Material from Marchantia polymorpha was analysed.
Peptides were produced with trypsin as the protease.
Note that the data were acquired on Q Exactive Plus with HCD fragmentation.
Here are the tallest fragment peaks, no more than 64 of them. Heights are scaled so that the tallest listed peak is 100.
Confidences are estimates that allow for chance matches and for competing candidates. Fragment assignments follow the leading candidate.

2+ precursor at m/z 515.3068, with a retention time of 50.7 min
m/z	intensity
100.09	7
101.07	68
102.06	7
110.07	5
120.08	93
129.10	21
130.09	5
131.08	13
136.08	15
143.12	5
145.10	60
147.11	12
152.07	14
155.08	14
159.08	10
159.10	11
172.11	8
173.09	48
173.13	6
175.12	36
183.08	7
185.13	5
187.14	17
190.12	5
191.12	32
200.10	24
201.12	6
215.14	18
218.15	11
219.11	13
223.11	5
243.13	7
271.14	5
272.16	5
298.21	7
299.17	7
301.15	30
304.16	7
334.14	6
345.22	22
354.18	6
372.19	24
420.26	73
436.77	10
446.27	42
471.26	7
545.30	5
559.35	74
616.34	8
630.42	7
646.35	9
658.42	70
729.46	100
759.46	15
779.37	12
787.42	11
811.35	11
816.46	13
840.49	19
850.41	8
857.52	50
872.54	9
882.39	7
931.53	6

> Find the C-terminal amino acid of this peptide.
Residue: arginine (R).

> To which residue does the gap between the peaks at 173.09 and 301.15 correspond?
The interval measures 128.06 and matches glutamine (Q), residue mass 128.06.

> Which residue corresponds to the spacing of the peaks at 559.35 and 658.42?
Gap of 99.07 observed, consistent with residue mass 99.07 for valine (V).

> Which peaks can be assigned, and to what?
175.12 -> y1, 345.22 -> y3, 446.27 -> y4, 559.35 -> y5, 658.42 -> y6, 729.46 -> y7, 857.52 -> y8, 173.09 -> b2, 301.15 -> b3, 372.19 -> b4, 471.26 -> b5, 840.49 -> y8-NH3, 420.26 -> y8-H2O++, 155.08 -> b2-H2O, 354.18 -> b4-H2O, 145.10 -> a2, 131.08 -> TG-CO internal, 159.08 -> TG internal, 172.11 -> AQ-CO internal, 187.14 -> LT-CO internal, 200.10 -> AQ internal, 215.14 -> LT internal, 271.14 -> AQA internal, 272.16 -> LTG internal, 299.17 -> QAV internal, 101.07 -> Q immonium

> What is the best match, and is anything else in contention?
1. TAQAVLTGIR (prob. 99%)

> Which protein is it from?
Large ribosomal subunit protein uL22c (AXG93_3253s1230, A0A176WPM8), residues 111 to 120.